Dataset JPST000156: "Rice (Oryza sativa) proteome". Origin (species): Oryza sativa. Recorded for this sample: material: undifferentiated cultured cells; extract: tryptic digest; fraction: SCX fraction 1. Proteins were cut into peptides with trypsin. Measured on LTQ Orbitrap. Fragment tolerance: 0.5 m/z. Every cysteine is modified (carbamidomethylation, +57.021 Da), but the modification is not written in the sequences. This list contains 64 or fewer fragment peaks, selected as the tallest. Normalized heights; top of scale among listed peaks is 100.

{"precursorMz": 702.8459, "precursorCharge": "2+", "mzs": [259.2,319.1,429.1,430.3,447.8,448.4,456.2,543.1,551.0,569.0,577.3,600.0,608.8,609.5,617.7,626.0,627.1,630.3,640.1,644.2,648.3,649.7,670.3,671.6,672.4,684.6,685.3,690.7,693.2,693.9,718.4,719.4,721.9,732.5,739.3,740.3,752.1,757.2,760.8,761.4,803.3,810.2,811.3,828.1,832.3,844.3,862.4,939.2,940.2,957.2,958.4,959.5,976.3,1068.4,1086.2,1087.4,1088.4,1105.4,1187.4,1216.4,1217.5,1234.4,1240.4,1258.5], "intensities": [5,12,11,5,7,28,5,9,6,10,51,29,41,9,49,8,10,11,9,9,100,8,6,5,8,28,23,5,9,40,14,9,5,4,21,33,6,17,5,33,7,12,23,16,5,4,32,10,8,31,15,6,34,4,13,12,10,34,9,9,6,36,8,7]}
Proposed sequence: AVEENTLAEETAK
Match confidence: 0.99
Elemental formula: C58H97N15O25; Precursor mass error: -0.5 ppm; Cleavages seen: 11 of 12; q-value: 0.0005; Observed mass: 1403.677 Da; Order not shown by the fragments: A1-V2
Matched peaks: 319.1 (y3) | 429.1 (b4) | 543.1 (b5) | 577.3 (y5) | 617.7 (y11++) | 626.0 (b6-H2O) | 627.1 (b6-NH3) | 644.2 (b6) | 648.3 (y6) | 693.9 (precursor-H2O++) | 739.3 (b7-H2O) | 757.2 (b7) | 761.4 (y7) | 810.2 (b8-H2O) | 811.3 (b8-NH3) | 828.1 (b8) | 844.3 (y8-H2O) | 862.4 (y8) | 957.2 (b9) | 958.4 (b9 13C) | 976.3 (y9) | 1068.4 (b10-H2O) | 1086.2 (b10) | 1105.4 (y10) | 1187.4 (b11) | 1216.4 (y11-H2O) | 1234.4 (y11) | 1240.4 (b12-H2O) | 1258.5 (b12)